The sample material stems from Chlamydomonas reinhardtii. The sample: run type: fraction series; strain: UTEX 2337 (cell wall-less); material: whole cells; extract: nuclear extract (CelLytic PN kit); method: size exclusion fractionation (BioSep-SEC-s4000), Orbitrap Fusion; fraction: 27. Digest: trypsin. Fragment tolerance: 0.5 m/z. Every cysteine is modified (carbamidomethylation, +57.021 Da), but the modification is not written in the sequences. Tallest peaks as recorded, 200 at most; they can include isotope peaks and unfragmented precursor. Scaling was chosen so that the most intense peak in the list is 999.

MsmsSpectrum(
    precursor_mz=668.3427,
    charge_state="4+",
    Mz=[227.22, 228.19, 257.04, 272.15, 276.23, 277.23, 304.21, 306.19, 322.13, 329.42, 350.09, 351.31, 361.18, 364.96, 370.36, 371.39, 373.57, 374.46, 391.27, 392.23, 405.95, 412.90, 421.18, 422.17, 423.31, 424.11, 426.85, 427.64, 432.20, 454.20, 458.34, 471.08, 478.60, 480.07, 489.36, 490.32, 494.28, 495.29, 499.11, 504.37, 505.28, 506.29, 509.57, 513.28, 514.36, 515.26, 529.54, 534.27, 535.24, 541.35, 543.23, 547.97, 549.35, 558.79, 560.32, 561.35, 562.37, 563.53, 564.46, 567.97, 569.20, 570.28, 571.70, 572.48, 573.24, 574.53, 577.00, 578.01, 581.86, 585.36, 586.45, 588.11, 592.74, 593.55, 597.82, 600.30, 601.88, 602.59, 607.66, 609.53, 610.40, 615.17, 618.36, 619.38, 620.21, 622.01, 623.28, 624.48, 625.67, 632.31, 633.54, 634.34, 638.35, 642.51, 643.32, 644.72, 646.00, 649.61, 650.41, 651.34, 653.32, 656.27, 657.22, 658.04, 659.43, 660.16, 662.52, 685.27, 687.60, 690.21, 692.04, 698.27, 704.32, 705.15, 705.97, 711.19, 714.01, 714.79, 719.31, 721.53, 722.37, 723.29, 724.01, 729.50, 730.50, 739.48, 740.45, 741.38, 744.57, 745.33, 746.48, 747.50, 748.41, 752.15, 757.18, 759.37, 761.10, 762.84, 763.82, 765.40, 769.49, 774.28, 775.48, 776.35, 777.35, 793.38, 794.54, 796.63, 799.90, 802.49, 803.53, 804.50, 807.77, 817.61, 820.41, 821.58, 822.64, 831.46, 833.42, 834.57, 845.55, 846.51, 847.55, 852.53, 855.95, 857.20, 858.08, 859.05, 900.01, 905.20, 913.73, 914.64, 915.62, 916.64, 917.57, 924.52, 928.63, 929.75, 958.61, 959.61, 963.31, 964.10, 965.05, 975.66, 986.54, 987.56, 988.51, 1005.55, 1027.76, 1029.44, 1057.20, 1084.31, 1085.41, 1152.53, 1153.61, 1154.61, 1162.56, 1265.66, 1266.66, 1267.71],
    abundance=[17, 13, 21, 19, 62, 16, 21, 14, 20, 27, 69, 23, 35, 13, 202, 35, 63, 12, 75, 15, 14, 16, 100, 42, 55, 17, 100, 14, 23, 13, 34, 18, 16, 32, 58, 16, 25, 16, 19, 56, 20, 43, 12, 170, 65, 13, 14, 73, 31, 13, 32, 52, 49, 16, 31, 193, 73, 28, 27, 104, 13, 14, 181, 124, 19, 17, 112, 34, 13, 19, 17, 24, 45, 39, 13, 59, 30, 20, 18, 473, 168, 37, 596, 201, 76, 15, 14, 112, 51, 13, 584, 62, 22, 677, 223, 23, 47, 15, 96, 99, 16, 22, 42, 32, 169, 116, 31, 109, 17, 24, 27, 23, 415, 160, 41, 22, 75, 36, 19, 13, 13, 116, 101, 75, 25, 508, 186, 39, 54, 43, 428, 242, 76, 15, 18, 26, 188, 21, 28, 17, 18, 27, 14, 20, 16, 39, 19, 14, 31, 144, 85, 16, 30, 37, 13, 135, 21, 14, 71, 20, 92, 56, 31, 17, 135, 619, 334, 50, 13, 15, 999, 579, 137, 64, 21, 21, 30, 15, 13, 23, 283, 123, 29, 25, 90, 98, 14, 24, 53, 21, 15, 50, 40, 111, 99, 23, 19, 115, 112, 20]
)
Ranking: {"CISAHSRPTEQNLFAIVQGGLDTR": 0.99}
Calculated monoisotopic mass: 2669.3344 Da
Precursor error: +2.7 ppm
Cleavages seen: 12 of 23
From protein: Queuine tRNA-ribosyltransferase catalytic subunit 1 (CHLRE_12g558400v5, A0A2K3D5N3)
Species: Chlamydomonas reinhardtii
Observed mass: 2669.342 Da
Marked peaks: 276.23 y2; 361.18 b3; 391.27 y3; 392.23 y3 iso1; 432.20 b4; 504.37 y4; 505.28 y4 iso1; 561.35 y5; 562.37 y5 iso1; 609.53 b16+++; 618.36 y6; 619.38 y6 iso1; 642.51 b17+++; 656.27 b6; 685.27 b18+++; 704.32 b19+++; 723.29 b20+++; 746.48 y7; 747.50 y7 iso1; 761.10 b21+++; 821.58 b14++; 845.55 y8; 846.51 y8 iso1; 857.20 b15++; 913.73 b16++; 963.31 b17++